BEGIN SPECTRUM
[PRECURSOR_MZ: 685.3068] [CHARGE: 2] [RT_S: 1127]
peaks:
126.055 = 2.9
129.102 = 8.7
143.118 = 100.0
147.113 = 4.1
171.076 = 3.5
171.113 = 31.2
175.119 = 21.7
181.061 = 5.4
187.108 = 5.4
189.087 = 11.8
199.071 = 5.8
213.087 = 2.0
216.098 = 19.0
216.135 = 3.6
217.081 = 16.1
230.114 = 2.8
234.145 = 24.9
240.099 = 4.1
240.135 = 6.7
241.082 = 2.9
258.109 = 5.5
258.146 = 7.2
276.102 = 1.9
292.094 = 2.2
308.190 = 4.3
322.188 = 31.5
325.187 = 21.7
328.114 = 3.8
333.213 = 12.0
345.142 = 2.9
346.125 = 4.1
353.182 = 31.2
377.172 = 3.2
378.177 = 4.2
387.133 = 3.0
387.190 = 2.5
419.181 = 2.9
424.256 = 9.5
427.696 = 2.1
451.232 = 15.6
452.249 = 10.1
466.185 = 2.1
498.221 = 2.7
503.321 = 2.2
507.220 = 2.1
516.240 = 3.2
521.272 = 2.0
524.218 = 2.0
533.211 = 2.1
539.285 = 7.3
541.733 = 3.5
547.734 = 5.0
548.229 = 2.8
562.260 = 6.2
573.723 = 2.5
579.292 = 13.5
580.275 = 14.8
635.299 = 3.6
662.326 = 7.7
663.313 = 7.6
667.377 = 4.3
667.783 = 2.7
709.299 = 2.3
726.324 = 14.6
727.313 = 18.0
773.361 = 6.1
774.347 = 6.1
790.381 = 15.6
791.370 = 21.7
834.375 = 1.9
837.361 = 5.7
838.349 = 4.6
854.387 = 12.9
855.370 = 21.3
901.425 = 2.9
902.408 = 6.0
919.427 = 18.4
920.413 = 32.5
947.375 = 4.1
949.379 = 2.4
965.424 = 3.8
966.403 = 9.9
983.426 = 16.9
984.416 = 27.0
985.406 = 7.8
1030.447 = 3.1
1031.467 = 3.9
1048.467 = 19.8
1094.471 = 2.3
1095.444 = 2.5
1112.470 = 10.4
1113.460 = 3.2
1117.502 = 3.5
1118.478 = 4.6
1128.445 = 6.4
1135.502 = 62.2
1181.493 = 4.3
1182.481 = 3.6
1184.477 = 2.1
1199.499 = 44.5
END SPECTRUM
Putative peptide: GISQ(deam)EQM(ox)QEFR - almost certain
Mods: deamidation on Q4 and oxidation on M7 | Theoretical neutral mass: 1368.5980 Da | Mass error: +0.8 ppm | Intensity explained: 52% | Bond coverage: 9 of 10 | Protein match: Alpha-actinin-4 (ACTN4, O43707) | Protein positions: 761-771 | Organism: Homo sapiens
Fragment ions:
mz,ion
143.118,a2
171.113,b2
175.119,y1
240.135,b3-H2O
258.146,b3
322.188,y2
328.114,internal-SQ(deam)E-H2O
346.125,internal-SQ(deam)E
387.190,b4
419.181,y6-NH3++
427.696,y6++
451.232,y3
498.221,b5-H2O
516.240,b5
547.734,y8-H2O++
548.229,y8-NH3++
562.260,y4-NH3
579.292,y4
662.326,y5-CH4SO
709.299,y5-NH3
726.324,y5
790.381,y6-CH4SO
837.361,y6-NH3
854.387,y6
919.427,y7-CH4SO
965.424,y7-H2O
966.403,y7-NH3
983.426,y7
1048.467,y8-CH4SO
1094.471,y8-H2O
1095.444,y8-NH3
1112.470,y8
1135.502,y9-CH4SO
1181.493,y9-H2O
1182.481,y9-NH3
1199.499,y9

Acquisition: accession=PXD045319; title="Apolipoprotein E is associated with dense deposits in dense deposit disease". The specimen is from Homo sapiens. Sample details: material: laser-microdissected glomeruli (FFPE kidney biopsy). Protease: trypsin.